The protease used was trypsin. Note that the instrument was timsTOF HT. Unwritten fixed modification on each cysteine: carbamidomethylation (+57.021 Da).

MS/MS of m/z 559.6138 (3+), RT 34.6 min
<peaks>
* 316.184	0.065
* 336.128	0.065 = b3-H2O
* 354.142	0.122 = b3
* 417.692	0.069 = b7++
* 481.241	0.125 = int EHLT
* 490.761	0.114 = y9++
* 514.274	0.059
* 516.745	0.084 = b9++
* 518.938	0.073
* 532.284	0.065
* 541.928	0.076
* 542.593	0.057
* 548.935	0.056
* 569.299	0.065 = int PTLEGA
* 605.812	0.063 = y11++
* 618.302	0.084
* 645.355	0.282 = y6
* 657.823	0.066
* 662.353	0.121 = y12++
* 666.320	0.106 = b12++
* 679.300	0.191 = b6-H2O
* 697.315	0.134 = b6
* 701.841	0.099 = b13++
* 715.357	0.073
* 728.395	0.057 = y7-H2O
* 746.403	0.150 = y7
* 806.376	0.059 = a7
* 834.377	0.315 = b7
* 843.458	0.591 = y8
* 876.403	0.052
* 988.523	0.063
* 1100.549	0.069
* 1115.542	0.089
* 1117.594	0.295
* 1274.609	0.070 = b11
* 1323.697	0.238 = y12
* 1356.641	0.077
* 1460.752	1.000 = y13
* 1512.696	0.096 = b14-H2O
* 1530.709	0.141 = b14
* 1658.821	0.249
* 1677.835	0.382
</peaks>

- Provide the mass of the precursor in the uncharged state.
  First m/z − 1.00728, then × 3: 1675.820 Da.

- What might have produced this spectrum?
  1. SEHLTEHPTLEGAQK (very strong)

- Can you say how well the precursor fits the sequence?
  The expected m/z is 559.6128, making the error +1.8 ppm.

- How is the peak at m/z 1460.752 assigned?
  Assignment for m/z 1460.752: y13, i.e. the last 13 residues (HLTEHPTLEGAQK), charge 1+.

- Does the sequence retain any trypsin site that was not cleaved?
  None were missed.